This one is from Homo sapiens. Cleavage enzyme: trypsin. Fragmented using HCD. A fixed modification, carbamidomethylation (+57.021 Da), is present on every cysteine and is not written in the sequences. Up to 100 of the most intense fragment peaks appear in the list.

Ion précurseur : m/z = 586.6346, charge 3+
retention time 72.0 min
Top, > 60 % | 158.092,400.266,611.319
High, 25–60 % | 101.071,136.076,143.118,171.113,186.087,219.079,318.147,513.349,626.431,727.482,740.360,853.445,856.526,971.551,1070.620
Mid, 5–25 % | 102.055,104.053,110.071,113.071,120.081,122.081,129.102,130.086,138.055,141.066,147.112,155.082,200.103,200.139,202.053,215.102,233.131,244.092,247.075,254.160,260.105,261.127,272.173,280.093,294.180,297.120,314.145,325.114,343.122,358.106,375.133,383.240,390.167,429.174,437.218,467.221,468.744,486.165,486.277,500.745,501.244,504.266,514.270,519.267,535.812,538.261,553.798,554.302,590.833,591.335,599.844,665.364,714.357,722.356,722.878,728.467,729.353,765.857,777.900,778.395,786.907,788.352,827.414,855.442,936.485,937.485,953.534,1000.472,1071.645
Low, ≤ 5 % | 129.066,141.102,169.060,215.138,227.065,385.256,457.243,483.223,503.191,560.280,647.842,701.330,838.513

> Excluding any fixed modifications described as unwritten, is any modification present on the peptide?
No, nothing to report.

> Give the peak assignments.
  101.071 imm. Q
  102.055 imm. E
  104.053 imm. M
  129.102 y1-H2O
  130.086 y1-NH3
  147.112 y1
  158.092 a2
  169.060 b2-NH3
  186.087 b2
  297.120 b3-NH3
  314.145 b3
  375.133 internal QDM
  383.240 y3-NH3
  400.266 y3
  429.174 b4
  486.277 y8²⁺
  503.191 internal QDMQ
  513.349 y4
  535.812 y9²⁺
  590.833 y10-H2O²⁺
  591.335 y10-NH3²⁺
  599.844 y10²⁺
  626.431 y5
  665.364 y11²⁺
  714.357 y12-NH3²⁺
  722.878 y12²⁺
  727.482 y6
  777.900 y13-H2O²⁺
  778.395 y13-NH3²⁺
  786.907 y13²⁺
  838.513 y7-H2O
  856.526 y7
  953.534 y8-H2O
  971.551 y8
  1070.620 y9

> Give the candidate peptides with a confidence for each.
NAQDMQVDETLIPRK (almost certain)
Probably mixed in: VAM(ox)IEPGYFK/2 at m/z 585.80, with b2 171.113, y2 294.180, b3 318.147, y3 457.243, y4 514.270, y5 611.319, y6 740.360, y7 853.445